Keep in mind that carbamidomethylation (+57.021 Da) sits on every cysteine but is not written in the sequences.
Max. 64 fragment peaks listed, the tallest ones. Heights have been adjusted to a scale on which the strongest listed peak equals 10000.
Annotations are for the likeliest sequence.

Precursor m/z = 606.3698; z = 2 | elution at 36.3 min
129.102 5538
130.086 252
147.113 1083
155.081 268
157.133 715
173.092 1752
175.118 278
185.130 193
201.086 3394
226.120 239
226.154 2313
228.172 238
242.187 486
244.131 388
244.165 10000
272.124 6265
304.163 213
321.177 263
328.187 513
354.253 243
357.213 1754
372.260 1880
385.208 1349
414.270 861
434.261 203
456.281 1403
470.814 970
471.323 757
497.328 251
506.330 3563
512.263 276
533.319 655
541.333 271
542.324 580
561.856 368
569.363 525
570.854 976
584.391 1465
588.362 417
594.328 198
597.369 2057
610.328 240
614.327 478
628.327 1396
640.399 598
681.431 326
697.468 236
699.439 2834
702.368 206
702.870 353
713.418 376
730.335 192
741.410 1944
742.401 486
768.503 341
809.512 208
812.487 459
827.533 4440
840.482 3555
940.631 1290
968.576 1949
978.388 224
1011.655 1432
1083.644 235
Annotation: y1 = 147.113; y2 = 244.165; y3 = 372.260; y4 = 471.323; y6 = 699.439; y7 = 827.533; y7++ = 414.270; y8++ = 470.814; y9 = 1011.655; y9++ = 506.330; y10++ = 570.854; b2 = 201.086; b3 = 272.124; b4 = 385.208; b6 = 628.327; b7 = 741.410; b8 = 840.482; b9 = 968.576; b10++ = 533.319; y1-H2O = 129.102; y1-NH3 = 130.086; y2-H2O = 226.154; y6-H2O = 681.431; y9-H2O++ = 497.328; a2 = 173.092; a3 = 244.131; a4 = 357.213; a7 = 713.418; a8 = 812.487; parent-H2O++ = 597.369; int AI-CO = 157.133; int AI = 185.130; int VK = 228.172; int IK = 242.187; int DLV = 328.187; int KDLV = 456.281
Potential peptides:
1) AEAIKDLVKPK (0.99)
PTMs: none | Matched intensity: 86% | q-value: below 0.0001 | Order not shown by the fragments: none

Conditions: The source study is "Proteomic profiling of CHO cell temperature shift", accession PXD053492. Organism of origin: Cricetulus griseus. The digestion used trypsin. The measurements used Orbitrap Eclipse as the mass spectrometer and HCD for fragmentation.